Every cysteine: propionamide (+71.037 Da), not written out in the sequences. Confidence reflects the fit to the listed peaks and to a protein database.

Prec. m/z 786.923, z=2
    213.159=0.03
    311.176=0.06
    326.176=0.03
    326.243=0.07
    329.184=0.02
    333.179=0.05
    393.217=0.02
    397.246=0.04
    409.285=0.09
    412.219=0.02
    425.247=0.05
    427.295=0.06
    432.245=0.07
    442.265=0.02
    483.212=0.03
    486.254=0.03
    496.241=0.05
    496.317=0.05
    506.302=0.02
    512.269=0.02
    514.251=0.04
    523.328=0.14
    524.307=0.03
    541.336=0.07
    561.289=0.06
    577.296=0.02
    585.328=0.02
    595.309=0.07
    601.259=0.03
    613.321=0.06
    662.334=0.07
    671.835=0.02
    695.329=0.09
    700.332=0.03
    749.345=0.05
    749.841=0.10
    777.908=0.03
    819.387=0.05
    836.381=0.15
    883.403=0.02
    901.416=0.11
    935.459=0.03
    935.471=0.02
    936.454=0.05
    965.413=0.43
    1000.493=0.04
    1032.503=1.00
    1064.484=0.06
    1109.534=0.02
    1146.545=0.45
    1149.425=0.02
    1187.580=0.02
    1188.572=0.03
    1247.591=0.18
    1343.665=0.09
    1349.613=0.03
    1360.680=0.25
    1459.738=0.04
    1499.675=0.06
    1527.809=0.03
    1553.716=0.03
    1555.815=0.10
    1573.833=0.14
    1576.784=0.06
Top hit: IVLTNPVCTEVGEK
ID confidence: 99%
Next best: none found
Modified residues: only the fixed ones
Formula: C68H117N17O23S
Matched intensity: 58%
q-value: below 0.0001
Peak annotations: b2 at 213.159, b3 at 326.243, LTN internal at 329.184, y3 at 333.179, b4-18 at 409.285, TNPV internal at 412.219, b4 at 427.295, y4 at 432.245, b5-18 at 523.328, b5-17 at 524.307, b5 at 541.336, y5 at 561.289, y6 at 662.334, y12-18^2 at 671.835, PVCTEV internal at 700.332, precursor-18^2 at 777.908, y7 at 836.381, y8 at 935.459, y9 at 1032.503, y10 at 1146.545, y11 at 1247.591, y12-17 at 1343.665, y12 at 1360.680, y13 at 1459.738

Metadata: The sample was obtained from Homo sapiens. Recorded for this sample: material: cerebral cortex; clinical group: chronic traumatic encephalopathy; extract: sarkosyl-insoluble fraction. Enzymatic digestion was performed using trypsin. The experiment used timsTOF Pro as its mass spectrometer.